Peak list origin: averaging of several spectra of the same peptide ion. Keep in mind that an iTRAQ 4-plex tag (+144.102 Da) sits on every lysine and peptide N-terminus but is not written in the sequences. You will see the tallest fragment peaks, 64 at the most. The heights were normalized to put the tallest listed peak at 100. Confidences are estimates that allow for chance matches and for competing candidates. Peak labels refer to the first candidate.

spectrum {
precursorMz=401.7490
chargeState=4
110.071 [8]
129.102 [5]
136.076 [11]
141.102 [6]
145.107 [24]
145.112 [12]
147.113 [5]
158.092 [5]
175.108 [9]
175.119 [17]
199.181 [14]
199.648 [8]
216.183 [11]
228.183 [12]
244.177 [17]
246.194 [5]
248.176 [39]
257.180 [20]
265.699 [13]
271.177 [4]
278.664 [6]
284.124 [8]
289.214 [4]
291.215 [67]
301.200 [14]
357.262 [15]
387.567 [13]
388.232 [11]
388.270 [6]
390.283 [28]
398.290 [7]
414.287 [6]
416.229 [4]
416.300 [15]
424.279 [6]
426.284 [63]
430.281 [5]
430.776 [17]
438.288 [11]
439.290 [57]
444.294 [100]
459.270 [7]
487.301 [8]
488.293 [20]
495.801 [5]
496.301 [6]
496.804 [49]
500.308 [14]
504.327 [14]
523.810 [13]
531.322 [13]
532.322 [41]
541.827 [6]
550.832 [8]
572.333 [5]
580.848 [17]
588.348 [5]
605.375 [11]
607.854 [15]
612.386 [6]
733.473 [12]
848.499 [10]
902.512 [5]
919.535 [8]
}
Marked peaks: y1+ = 291.22, y2+ = 390.28, y3+ = 504.33, y4+ = 605.38, y5++ = 439.29, y6++ = 496.80, y7++ = 532.32, y8++ = 580.85, y8+++ = 387.57, b1+ = 244.18, b2+ = 357.26, b3+ = 444.29, b5+ = 612.39, b7++ = 500.31, b8++ = 550.83, b9++ = 607.85, y3-NH3+ = 487.30, y4-NH3+ = 588.35, y5-H2O++ = 430.28, y5-NH3++ = 430.78, y6-NH3++ = 488.29, y7-NH3++ = 523.81, y8-NH3++ = 572.33, b3-H2O+ = 426.28, b8-H2O++ = 541.83, a1+ = 216.18, a3+ = 416.30, int PAD = 284.12, int DK = 388.23, int ADK = 459.27, cleaved tag = 145.11
Peptide call: VLSPADKTNVK (confidence 99%)
Mods: only the fixed ones | Explained intensity: 69%

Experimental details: Biological source: Plasmodium falciparum. Precursor fragmentation: HCD.